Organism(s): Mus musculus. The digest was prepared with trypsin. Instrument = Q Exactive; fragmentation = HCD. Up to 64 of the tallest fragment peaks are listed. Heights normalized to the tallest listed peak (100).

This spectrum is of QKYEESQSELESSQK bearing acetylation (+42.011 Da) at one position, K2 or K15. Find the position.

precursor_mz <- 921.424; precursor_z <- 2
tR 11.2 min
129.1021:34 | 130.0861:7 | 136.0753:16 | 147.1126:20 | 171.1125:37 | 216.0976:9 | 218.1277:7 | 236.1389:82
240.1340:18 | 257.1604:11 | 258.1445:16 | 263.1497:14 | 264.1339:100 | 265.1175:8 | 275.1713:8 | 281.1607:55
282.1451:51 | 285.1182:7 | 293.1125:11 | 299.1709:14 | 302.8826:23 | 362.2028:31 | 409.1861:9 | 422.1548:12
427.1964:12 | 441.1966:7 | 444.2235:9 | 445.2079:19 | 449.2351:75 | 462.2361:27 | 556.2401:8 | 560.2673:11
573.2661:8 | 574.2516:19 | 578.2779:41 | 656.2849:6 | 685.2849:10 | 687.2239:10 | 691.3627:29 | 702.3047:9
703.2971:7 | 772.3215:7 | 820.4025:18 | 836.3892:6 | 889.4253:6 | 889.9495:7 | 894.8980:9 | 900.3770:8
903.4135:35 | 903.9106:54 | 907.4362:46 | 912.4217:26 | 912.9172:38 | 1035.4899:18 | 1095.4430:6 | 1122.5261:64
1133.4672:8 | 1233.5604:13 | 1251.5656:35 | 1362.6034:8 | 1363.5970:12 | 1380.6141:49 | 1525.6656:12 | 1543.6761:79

The modification is placed on K2, which gives QK(ac)YEESQSELESSQK. y4 at 449.2351, y10 at 1122.5261 and y13 at 1543.6761 can be explained by K2 but not by K15.

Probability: 99%
Ions assigned:
- y1-18, 129.1021
- y1-17, 130.0861
- immonium Y, 136.0753
- y1, 147.1126
- internal SQ, 216.0976
- y2-18, 257.1604
- y2-17, 258.1445
- internal YE-28, 265.1175
- y2, 275.1713
- b2-18, 281.1607
- b2-17, 282.1451
- internal YE, 293.1125
- b2, 299.1709
- y3, 362.2028
- internal YEE, 422.1548
- b3-18, 444.2235
- b3-17, 445.2079
- y4, 449.2351
- b3, 462.2361
- y5-18, 560.2673
- b4-18, 573.2661
- b4-17, 574.2516
- y5, 578.2779
- y6, 691.3627
- b5-18, 702.3047
- b5-17, 703.2971
- y7, 820.4025
- y8-18, 889.4253
- y8, 907.4362
- p-18^2, 912.4217
- p-17^2, 912.9172
- y9, 1035.4899
- y10, 1122.5261
- b9-18, 1133.4672
- y11-18, 1233.5604
- y11, 1251.5656
- y12-18, 1362.6034
- y12-17, 1363.5970
- y12, 1380.6141
- y13-18, 1525.6656
- y13, 1543.6761